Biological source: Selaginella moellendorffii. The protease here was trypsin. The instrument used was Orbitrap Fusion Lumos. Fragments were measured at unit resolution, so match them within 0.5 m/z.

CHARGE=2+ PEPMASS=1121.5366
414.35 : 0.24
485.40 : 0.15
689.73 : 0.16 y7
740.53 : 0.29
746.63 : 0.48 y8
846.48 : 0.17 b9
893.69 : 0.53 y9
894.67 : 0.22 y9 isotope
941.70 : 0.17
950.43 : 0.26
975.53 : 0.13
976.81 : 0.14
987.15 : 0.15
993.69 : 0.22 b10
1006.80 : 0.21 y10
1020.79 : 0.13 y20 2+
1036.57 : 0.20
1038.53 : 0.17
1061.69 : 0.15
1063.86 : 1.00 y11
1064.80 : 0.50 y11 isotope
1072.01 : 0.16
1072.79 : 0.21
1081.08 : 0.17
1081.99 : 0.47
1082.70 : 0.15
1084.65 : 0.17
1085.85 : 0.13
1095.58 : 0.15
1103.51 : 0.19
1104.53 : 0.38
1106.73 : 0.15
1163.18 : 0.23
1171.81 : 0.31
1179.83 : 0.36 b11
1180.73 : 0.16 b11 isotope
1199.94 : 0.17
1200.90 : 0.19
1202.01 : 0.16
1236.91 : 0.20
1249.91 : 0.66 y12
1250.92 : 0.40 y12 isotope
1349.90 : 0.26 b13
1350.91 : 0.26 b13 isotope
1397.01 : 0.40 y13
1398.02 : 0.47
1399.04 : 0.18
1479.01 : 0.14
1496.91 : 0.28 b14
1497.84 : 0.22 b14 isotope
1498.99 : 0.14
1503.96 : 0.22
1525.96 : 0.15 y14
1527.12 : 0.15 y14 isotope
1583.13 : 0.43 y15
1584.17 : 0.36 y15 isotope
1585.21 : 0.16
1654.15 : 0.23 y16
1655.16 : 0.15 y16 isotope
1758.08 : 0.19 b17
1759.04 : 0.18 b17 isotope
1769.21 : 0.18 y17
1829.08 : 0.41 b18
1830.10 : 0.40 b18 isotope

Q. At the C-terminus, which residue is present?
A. Lysine, symbol K.

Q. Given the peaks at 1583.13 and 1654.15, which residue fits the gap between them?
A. That is a gap of 71.02, so it matches alanine (A) (residue mass 71.04).

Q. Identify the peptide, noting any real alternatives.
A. MAAEADAGEFWGLFGGFAPIGK - very high